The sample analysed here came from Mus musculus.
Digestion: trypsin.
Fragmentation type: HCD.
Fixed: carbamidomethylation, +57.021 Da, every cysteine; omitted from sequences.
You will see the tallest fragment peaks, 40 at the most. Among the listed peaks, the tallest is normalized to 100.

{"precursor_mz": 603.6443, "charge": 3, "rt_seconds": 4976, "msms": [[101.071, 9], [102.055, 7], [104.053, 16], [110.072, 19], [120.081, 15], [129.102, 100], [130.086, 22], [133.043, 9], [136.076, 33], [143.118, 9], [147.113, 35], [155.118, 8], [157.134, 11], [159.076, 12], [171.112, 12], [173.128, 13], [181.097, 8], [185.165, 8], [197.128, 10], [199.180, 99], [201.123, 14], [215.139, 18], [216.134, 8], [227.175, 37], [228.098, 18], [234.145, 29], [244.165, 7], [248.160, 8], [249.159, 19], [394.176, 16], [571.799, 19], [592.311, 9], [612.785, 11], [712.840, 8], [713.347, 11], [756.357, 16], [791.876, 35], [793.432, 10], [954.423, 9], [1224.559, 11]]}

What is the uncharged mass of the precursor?
That works out to 1807.911 Da: (m/z − 1.00728) × 3.

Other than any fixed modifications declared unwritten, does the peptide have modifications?
None.

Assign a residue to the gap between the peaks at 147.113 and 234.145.
The residue matching the gap of 87.032 is serine (S), residue mass 87.032.

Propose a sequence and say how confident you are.
LLASSINGVRCPFCSK
Posterior probability: 99%

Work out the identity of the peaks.
147.113 (y1) | 234.145 (y2) | 394.176 (y3) | 954.423 (y7) | 1224.559 (y10) | 612.785 (y10²⁺) | 712.840 (y12²⁺) | 756.357 (y13²⁺) | 791.876 (y14²⁺) | 227.175 (b2) | 129.102 (y1-H2O) | 130.086 (y1-NH3) | 216.134 (y2-H2O) | 199.180 (a2) | 159.076 (internal AS) | 173.128 (internal SI-CO) | 201.123 (internal SI) | 120.081 (imm. F) | 133.043 (imm. C(cam)) | 713.347 (y12²⁺ M+1)

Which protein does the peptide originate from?
E3 ubiquitin-protein ligase TRIM32 (Trim32, Q8CH72), residues 52 to 67.